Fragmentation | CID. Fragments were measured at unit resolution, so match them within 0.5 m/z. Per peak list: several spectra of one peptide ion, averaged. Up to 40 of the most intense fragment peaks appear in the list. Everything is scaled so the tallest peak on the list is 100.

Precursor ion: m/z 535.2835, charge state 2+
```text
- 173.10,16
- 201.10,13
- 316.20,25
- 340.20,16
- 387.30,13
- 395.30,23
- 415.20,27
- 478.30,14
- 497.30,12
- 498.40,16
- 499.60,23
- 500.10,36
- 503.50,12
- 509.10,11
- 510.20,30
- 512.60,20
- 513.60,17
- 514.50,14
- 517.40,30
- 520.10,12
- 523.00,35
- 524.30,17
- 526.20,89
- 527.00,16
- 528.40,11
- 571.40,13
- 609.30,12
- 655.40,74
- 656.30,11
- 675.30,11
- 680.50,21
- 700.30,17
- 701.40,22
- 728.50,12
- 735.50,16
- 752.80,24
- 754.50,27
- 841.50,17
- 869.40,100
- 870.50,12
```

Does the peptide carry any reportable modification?
Yes. The peptide carries the following: oxidation on M8.

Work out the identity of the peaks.
395.30 (y3), 655.40 (y5), 754.50 (y6), 869.40 (y7), 201.10 (b2), 316.20 (b3), 415.20 (b4), 528.40 (b5), 675.30 (b6), 524.30 (y4-H2O), 510.20 (b5-H2O), 173.10 (a2), 526.20 (precursor-H2O 2+), 656.30 (y5 isotope), 870.50 (y7 isotope)

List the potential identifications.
{"SLDVIFTM(ox)K": "firm"}

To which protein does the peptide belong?
ATP-dependent helicase fft3 (fft3, O42861), residues 575 to 583.

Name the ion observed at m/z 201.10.
Assignment for m/z 201.10: b2, i.e. the first 2 residues (SL), charge 1+.

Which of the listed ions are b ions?
b2, b3, b4, b5 and b6.

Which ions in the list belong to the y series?
y3, y5, y6 and y7.